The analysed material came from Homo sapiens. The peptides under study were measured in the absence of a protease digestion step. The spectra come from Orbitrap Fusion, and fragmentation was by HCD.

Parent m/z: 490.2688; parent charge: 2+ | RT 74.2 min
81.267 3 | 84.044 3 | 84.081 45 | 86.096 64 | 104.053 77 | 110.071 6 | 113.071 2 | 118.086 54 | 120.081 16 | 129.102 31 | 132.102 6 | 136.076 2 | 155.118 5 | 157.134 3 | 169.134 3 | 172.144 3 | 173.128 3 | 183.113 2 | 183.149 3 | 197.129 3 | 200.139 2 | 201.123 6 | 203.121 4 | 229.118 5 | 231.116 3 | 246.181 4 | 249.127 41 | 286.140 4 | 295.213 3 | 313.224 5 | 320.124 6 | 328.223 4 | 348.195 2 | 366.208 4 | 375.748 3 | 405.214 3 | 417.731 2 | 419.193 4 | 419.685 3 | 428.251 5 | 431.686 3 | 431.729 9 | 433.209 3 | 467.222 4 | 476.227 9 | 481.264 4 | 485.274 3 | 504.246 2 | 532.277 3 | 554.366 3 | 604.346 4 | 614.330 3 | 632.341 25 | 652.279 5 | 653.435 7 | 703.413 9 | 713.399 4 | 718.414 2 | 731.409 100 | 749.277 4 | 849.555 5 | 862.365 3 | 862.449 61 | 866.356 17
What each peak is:
- b7, 731.41
- immonium M, 104.05
- immonium L/I, 86.10
- b8, 862.45
- y1, 118.09
- immonium K-17, 84.08
- y2, 249.13
- b6, 632.34
- immonium F, 120.08
- b8(2+), 431.73
- a7, 703.41
- internal LD-28, 201.12
- internal DGF, 320.12
- internal LD, 229.12
- b4, 428.25
- b3, 313.22
- b7-18, 713.40
- p-18(2+), 481.26
- internal LDG, 286.14
- a6, 604.35
- b7(2+), 366.21
- internal DGFV, 419.19
- b3-18, 295.21
- b5, 485.27
- b6-18, 614.33
- internal LDGF, 433.21
- a2, 172.14
- y2-18, 231.12
- b2, 200.14
- b2-17, 183.11
- y3, 348.20
Candidates:
1) KALDGFVMV 99%
Theoretical neutral mass: 978.5208 Da | Intensity explained: 78% | Bonds covered: 7 of 8 | Neutral mass: 978.523 Da
Looks chimeric with: KVVNIVPVI, charge 2, m/z 490.83; its peaks: y1 132.10, y3 328.22, b5 554.37, b6 653.44, b8 849.56